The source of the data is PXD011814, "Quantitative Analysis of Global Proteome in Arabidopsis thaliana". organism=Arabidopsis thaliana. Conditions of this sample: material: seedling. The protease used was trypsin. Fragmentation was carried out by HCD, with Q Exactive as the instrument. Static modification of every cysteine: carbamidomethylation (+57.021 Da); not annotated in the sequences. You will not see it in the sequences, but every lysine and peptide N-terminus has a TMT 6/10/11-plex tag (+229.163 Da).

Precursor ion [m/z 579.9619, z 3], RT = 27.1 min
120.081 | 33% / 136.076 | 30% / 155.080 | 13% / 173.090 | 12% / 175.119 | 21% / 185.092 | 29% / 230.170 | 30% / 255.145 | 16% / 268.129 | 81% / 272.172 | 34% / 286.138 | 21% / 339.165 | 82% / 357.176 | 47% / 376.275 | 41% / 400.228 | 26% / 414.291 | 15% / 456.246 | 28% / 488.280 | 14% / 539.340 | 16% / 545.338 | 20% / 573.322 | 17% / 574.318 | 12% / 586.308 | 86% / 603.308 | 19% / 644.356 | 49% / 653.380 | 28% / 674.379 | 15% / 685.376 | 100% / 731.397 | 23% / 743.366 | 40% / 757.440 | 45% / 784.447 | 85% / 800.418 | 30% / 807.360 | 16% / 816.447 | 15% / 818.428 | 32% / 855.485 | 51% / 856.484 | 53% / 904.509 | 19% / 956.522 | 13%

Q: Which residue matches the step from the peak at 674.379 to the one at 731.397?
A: Observed difference: 57.018. Matching residue: glycine (G). Residue mass: 57.021.

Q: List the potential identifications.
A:
#1 AIMEGSLGM[Oxidation]DLEAR (99%)

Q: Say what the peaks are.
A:
y(1) 175.12
cleaved tag 230.17
b(2) 414.29
y(4) 488.28
b(3) 545.34
y(5) 603.31
b(4) 674.38
b(5) 731.40
y(7)-64 743.37
b(6)-18 800.42
y(7) 807.36
b(6) 818.43

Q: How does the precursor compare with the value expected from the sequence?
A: The theoretical value, m/z 579.9619, yields a relative error of -0.1 ppm.

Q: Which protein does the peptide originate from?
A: Aldehyde dehydrogenase family 3 member F1 (ALDH3F1, Q70E96), residues 439 to 452 (shared; other genes: 2).